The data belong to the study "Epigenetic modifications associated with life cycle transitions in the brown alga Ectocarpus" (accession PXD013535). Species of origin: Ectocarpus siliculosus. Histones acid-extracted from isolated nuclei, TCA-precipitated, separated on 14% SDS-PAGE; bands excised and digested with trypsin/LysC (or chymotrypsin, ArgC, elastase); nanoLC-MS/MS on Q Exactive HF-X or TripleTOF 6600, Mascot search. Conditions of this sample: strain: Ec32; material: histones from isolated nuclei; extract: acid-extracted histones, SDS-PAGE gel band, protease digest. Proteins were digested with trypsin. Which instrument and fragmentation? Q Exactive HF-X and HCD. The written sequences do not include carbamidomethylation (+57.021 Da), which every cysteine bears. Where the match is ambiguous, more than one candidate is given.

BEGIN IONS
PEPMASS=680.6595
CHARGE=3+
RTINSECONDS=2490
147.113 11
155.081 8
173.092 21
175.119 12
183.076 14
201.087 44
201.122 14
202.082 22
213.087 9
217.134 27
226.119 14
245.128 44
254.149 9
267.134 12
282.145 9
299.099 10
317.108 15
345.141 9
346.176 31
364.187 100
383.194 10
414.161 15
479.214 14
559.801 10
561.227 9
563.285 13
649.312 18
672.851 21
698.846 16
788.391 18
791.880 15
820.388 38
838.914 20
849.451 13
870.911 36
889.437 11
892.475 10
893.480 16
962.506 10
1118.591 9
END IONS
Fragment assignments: 175.119 (y1) | 889.437 (y7) | 563.285 (y9++) | 649.312 (y11++) | 698.846 (y12++) | 791.880 (y14++) | 820.388 (y15++) | 870.911 (y16++) | 201.087 (b2) | 962.506 (y8-CH4SO) | 788.391 (y15-CH4SO++) | 838.914 (y16-CH4SO++) | 183.076 (b2-H2O) | 282.145 (b3-H2O) | 383.194 (b4-H2O) | 173.092 (a2) | 345.141 (int(TGGE))
Top candidate: EAVTGGEVGDVHM[Oxidation]MHIVSR 0.55; alternatively EAVTGGEVGDVHMM[Oxidation]HIVSR 0.40
Protein match: Inositol 2-dehydrogenase (Esi_0022_0162, D8LIK6) | Species: Ectocarpus siliculosus | Measured neutral mass: 2038.957 Da